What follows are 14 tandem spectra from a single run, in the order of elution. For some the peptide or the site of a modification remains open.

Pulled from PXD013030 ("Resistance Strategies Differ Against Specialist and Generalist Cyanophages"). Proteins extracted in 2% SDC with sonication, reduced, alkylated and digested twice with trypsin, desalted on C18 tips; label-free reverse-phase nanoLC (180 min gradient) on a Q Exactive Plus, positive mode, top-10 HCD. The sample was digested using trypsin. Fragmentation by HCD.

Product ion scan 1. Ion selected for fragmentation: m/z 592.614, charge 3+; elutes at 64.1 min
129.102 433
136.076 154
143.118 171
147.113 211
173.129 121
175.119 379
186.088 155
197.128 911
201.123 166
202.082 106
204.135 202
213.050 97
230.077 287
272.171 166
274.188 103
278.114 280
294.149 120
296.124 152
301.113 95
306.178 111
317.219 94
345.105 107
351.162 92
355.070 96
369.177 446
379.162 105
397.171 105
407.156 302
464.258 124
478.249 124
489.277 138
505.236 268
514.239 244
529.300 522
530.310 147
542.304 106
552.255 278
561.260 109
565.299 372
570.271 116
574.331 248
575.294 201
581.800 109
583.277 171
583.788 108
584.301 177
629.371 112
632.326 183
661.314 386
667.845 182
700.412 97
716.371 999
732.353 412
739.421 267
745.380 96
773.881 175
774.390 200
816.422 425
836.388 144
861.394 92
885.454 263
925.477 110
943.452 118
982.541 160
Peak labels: 175.119 [y1], 202.082 [a2], 213.050 [b2-17], 230.077 [b2], 345.105 [b3], 489.277 [y3], 581.800 [y9^2], 632.326 [y10^2], 667.845 [y11^2], 716.371 [y12^2], 773.881 [y13^2], 774.390 [y13^2+i]
Interpretation: NDDPATASRPFDK[Carbamidomethyl]ER
How sure: tentative
Close rivals: NDDPATASRPFDKE[Carbamidomethyl]R [doubtful]
The peaks do not settle the modification site.

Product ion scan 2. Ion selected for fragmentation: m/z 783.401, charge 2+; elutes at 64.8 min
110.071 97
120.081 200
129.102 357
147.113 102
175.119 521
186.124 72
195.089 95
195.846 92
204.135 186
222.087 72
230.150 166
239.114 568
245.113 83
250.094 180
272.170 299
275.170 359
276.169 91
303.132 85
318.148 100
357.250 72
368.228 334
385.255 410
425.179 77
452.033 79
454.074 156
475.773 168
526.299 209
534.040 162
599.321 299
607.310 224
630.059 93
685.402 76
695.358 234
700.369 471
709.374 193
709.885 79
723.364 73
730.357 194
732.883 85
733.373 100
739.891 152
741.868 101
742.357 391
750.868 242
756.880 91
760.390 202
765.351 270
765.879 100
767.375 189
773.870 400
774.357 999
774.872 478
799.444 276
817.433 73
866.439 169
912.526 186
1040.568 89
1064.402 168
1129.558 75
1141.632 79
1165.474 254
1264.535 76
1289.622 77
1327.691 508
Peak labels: 110.071 [immonium H], 175.119 [y1], 239.114 [b2], 425.179 [b4], 599.321 [y5], 700.369 [y6], 732.883 [y13^2], 767.375 [b7], 799.444 [y7], 866.439 [b8], 912.526 [y8], 1040.568 [y9], 1141.632 [y10], 1327.691 [y12]
Interpretation: THGETQLVTPQQAR
How sure: confident

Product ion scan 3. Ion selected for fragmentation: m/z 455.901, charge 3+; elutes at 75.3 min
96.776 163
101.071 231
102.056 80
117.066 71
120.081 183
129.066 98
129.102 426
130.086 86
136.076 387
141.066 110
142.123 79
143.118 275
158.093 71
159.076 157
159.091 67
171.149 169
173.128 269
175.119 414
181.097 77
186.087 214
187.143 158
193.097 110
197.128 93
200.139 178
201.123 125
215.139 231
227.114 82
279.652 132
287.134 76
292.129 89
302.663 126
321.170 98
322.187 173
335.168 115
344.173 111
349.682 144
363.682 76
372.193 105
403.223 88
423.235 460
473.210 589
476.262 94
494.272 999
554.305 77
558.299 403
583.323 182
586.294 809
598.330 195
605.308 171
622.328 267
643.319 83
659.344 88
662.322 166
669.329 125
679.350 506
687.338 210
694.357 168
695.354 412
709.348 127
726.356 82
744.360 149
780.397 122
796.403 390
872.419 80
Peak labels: 101.071 [immonium Q], 117.066 [a1], 120.081 [immonium F], 141.066 [internal TG-18], 158.093 [y1-17], 159.076 [internal TG], 175.119 [y1], 186.087 [internal GQ], 187.143 [internal LT-28], 197.128 [internal LT-18], 215.139 [internal LT], 287.134 [internal TGQ], 302.663 [y5-18^2], 322.187 [y2], 335.168 [b6-18^2], 344.173 [b6^2], 363.682 [b7-18^2], 423.235 [y3], 473.210 [b4], 476.262 [y4-18], 494.272 [y4], 558.299 [a5], 586.294 [b5], 605.308 [y5-17], 622.328 [y5], 659.344 [a6], 662.322 [y6-17], 669.329 [b6-18], 679.350 [y6], 687.338 [b6], 726.356 [b7-18], 744.360 [b7], 780.397 [y7], 872.419 [b8]
Interpretation: [Carbamidomethyl]-SRDGLTGQATFR
How sure: tentative
Close rivals: SRD[Carbamidomethyl]GLTGQATFR [doubtful]
The peaks do not settle the modification site.

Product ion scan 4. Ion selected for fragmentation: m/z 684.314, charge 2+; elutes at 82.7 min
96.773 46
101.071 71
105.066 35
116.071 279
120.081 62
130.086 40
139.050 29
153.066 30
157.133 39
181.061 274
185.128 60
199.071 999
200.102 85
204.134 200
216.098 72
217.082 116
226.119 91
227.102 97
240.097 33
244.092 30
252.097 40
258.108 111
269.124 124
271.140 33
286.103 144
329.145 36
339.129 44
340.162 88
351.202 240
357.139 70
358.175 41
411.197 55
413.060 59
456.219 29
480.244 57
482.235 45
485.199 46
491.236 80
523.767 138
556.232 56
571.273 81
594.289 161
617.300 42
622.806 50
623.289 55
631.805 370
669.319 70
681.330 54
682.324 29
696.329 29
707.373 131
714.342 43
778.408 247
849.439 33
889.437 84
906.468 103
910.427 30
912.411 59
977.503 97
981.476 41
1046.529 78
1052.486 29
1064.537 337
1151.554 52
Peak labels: -
Interpretation: unidentified

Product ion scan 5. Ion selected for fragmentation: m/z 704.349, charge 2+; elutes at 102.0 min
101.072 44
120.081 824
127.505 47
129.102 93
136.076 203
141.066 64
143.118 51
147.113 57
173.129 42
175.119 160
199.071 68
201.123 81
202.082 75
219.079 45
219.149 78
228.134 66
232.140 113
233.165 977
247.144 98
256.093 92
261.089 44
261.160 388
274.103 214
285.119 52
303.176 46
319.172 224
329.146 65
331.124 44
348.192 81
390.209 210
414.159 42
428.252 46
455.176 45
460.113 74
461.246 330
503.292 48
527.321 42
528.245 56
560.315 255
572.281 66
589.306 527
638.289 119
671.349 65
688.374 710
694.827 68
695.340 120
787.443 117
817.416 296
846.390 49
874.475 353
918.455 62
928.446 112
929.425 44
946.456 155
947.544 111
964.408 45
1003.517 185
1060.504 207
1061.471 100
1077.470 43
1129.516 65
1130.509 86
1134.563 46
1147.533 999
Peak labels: 101.072 [immonium Q], 120.081 [immonium F], 173.129 [internal LS-28], 175.119 [y1], 201.123 [internal LS], 202.082 [internal SN], 228.134 [internal VQ], 232.140 [y2], 233.165 [a2], 261.160 [b2], 319.172 [y3], 331.124 [internal SNT[Formyl]], 348.192 [b3], 390.209 [y4], 461.246 [y5], 572.281 [y6-17], 589.306 [y6], 671.349 [y7-17], 688.374 [y7], 695.340 [precursor-18^2], 817.416 [y8], 928.446 [y9-18], 946.456 [y9], 1060.504 [y10], 1129.516 [y11-18], 1130.509 [y11-17], 1147.533 [y11]
Interpretation: FLSNT[Formyl]EVQAASGR
How sure: fairly confident

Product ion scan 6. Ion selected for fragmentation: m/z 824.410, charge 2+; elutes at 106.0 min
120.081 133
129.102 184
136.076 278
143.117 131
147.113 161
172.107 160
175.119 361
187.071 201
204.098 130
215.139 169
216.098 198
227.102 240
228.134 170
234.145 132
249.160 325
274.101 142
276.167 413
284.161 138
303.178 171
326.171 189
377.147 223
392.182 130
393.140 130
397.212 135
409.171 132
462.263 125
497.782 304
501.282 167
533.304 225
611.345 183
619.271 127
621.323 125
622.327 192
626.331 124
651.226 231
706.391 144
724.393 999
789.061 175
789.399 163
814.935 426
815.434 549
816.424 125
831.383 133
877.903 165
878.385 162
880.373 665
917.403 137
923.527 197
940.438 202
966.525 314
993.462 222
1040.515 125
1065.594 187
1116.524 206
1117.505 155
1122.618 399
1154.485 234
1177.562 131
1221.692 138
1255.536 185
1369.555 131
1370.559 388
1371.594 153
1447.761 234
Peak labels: -
Interpretation: no confident match

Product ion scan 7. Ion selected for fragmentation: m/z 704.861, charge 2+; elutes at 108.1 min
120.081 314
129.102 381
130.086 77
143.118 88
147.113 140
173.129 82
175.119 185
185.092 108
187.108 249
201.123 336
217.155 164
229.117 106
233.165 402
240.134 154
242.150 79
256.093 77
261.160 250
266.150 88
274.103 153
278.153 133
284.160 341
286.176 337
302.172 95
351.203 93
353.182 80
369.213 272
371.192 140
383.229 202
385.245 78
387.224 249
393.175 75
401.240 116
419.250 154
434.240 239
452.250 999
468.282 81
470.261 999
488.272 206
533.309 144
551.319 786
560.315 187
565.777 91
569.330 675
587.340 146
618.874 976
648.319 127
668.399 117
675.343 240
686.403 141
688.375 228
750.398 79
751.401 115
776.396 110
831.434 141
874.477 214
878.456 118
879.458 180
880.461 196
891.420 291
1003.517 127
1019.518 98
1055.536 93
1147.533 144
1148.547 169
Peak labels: 120.081 [immonium F], 129.102 [y1-18], 130.086 [y1-17], 147.113 [y1], 233.165 [a2], 261.160 [b2], 278.153 [y2], 565.777 [y10-18^2], 648.319 [y11^2], 776.396 [y7], 891.420 [y8], 1019.518 [y9]
Interpretation: LFEKN[Deamidated]GVNVEMK
How sure: fairly confident

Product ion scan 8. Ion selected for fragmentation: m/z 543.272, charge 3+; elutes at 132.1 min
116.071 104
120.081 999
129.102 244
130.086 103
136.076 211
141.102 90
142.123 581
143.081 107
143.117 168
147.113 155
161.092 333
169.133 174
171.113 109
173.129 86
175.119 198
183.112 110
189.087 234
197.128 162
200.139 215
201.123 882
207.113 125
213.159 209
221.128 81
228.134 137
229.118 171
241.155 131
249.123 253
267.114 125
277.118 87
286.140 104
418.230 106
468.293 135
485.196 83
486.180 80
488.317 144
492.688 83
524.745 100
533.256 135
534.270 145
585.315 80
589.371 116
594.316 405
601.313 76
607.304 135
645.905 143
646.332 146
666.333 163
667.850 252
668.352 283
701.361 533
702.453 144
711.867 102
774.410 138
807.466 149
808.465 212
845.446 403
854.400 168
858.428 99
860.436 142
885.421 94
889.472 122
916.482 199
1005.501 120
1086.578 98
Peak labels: -
Interpretation: no reliable match

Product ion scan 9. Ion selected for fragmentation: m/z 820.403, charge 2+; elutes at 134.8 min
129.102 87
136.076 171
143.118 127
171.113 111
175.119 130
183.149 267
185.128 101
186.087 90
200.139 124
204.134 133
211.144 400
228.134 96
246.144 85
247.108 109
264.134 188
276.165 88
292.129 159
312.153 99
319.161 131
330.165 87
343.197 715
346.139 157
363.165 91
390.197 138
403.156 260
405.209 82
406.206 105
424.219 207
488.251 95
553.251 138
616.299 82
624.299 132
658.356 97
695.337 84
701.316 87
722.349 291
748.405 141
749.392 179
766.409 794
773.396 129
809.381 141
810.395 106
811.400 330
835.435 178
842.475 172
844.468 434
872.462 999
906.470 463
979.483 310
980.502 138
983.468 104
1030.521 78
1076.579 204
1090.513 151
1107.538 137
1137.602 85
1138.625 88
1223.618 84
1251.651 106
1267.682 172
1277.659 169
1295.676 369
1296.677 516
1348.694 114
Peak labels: 129.102 [y1-18], 136.076 [immonium Y], 264.134 [a2], 292.129 [b2], 319.161 [y2], 346.139 [b3-17], 363.165 [b3], 390.197 [y3], 403.156 [b4-17], 553.251 [y4], 624.299 [y5], 695.337 [y6], 701.316 [b7-17], 809.381 [y7], 811.400 [precursor-18^2], 979.483 [y9], 1090.513 [y10-17], 1107.538 [y10], 1277.659 [y12], 1348.694 [y13]
Interpretation: QYAGLQGLNAAYAD[Carbamidomethyl]K
How sure: doubtful
Close rivals: QYAGLQGLNAAYADK[Carbamidomethyl] [doubtful]
The peaks do not settle the modification site.

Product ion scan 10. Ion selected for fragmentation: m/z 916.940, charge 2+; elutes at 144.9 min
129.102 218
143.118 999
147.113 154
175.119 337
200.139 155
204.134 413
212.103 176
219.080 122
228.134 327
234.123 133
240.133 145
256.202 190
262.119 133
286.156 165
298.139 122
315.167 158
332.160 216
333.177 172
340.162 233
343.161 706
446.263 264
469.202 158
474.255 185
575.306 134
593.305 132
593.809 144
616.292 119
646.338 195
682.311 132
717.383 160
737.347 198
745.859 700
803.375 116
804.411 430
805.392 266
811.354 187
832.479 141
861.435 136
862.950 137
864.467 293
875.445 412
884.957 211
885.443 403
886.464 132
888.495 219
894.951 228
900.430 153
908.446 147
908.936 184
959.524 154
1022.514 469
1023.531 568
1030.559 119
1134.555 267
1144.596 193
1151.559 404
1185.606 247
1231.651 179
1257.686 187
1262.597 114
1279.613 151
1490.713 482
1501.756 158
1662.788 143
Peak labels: 129.102 [y1-18], 143.118 [a1], 147.113 [y1], 200.139 [a2], 204.134 [y2], 212.103 [internal PN], 228.134 [b2], 315.167 [a3], 333.177 [y3], 340.162 [internal PNQ], 343.161 [b3], 446.263 [y4], 469.202 [internal PNQE], 575.306 [y5], 646.338 [y6], 682.311 [b6], 717.383 [y7], 737.347 [y14-17^2], 745.859 [y14^2], 803.375 [y15^2], 804.411 [y8], 811.354 [b7], 875.445 [y9], 1022.514 [y10], 1151.559 [y11], 1262.597 [y12-17], 1279.613 [y12], 1490.713 [y14]
Interpretation: [Carbamidomethyl]-IGDPNQEFASAAELEGK
How sure: leaning

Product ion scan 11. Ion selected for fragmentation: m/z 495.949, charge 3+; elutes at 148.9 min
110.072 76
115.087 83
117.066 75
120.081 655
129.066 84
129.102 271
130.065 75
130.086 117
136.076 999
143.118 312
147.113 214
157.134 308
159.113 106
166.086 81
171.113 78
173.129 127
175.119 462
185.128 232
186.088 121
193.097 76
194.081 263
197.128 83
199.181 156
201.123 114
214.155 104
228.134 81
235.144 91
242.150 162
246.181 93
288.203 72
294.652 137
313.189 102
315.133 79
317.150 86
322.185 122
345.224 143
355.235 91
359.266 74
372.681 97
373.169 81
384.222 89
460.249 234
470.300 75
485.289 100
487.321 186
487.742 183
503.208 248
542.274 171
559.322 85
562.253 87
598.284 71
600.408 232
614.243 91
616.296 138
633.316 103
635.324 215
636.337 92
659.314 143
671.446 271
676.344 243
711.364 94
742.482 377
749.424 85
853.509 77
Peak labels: 117.066 [a1], 129.102 [y1-18], 130.086 [y1-17], 147.113 [y1], 246.181 [y2], 313.189 [internal LQA], 355.235 [internal IQL], 359.266 [y3], 372.681 [b6^2], 384.222 [internal LQAA], 470.300 [y4-17], 487.321 [y4], 503.208 [b4], 598.284 [b5-18], 600.408 [y5], 616.296 [b5], 671.446 [y6], 742.482 [y7], 853.509 [y8-17]
Interpretation: [Carbamidomethyl]-SKDDLQAAIQLVK
How sure: tentative
Close rivals: SK[Carbamidomethyl]DDLQAAIQLVK [doubtful]; SKDD[Carbamidomethyl]LQAAIQLVK [doubtful]; SKD[Carbamidomethyl]DLQAAIQLVK [doubtful]
The peaks do not settle the modification site.

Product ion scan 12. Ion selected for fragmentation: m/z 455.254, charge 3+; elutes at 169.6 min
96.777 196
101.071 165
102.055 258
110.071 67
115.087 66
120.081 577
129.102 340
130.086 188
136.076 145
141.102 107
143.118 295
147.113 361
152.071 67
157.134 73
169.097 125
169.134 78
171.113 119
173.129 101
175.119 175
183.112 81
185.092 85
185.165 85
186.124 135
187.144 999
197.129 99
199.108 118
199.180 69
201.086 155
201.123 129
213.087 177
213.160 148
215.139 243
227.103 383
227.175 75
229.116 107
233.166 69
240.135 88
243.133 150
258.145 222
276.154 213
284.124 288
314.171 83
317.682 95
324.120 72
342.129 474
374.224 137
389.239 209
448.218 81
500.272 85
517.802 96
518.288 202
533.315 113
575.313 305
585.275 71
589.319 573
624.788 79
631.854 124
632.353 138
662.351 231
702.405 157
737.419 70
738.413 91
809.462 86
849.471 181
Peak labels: 102.055 [immonium E], 120.081 [immonium F], 129.102 [y1-18], 130.086 [y1-17], 147.113 [y1], 187.144 [a2], 197.129 [b2-18], 201.086 [internal AE], 201.123 [internal LD-28], 215.139 [b2], 229.116 [internal LD], 243.133 [internal EL], 258.145 [b4^2], 276.154 [y2], 314.171 [internal IAE], 389.239 [y3], 448.218 [internal DK[Carbamidomethyl]F], 500.272 [y4-18], 517.802 [y8^2], 575.313 [y9^2], 589.319 [y5], 631.854 [y10^2], 632.353 [y10^2+i], 662.351 [b5], 702.405 [y6], 849.471 [y7]
Interpretation: TLDK[Carbamidomethyl]FIAELEK
How sure: leaning
Close rivals: TLD[Carbamidomethyl]KFIAELEK [doubtful]
The peaks do not settle the modification site.

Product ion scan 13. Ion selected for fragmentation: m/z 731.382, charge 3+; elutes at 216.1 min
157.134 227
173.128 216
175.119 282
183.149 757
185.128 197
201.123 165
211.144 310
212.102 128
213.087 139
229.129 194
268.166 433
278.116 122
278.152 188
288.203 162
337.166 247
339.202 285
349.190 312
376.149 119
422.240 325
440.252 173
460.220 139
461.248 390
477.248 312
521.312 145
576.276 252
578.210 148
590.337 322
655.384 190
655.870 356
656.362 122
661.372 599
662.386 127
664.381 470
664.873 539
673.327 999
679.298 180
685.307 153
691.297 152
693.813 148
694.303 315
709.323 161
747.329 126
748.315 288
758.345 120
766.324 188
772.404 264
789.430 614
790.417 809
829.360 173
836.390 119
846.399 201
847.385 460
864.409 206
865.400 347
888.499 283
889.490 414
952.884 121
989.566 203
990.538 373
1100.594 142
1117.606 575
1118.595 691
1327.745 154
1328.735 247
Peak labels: 213.087 [b2-18], 268.166 [internal PIG], 278.152 [y2], 339.202 [internal PIGA], 349.190 [y3], 376.149 [b3-18], 440.252 [internal PIGAT], 460.220 [y4-17], 477.248 [y4], 578.210 [b5-18], 590.337 [y5], 655.870 [y13-17^2], 661.372 [y6], 664.381 [y13^2], 691.297 [b6-18], 748.315 [b7-18], 766.324 [b7], 772.404 [y7-17], 789.430 [y7], 847.385 [b8-18], 865.400 [b8], 888.499 [y8], 1100.594 [y11-17], 1117.606 [y11], 1327.745 [y13]
Interpretation: ETYN[Deamidated]SLGVPIGATVQAIQAMK
How sure: leaning
Close rivals: ETYNSLGVPIGATVQ[Deamidated]AIQAMK [doubtful]
The peaks do not settle the modification site.

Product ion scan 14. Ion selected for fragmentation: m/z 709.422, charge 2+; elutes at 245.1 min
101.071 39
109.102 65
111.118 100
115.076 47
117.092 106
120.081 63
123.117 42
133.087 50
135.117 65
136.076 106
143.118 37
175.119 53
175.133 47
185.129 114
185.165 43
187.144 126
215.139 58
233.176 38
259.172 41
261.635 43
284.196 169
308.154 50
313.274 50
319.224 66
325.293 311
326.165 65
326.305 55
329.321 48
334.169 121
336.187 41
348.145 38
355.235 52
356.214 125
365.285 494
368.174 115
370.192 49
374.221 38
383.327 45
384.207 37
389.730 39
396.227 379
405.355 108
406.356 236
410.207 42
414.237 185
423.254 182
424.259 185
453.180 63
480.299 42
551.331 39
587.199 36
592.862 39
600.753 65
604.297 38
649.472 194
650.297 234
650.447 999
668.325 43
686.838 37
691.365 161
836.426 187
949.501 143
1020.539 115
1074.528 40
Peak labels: 136.076 [immonium Y], 175.119 [y1], 185.129 [b2], 284.196 [b3], 410.207 [y8-17^2], 836.426 [y8], 949.501 [y9], 1020.539 [y10]
Interpretation: LAVIAIGYADGVVR with an M+1 precursor
How sure: tentative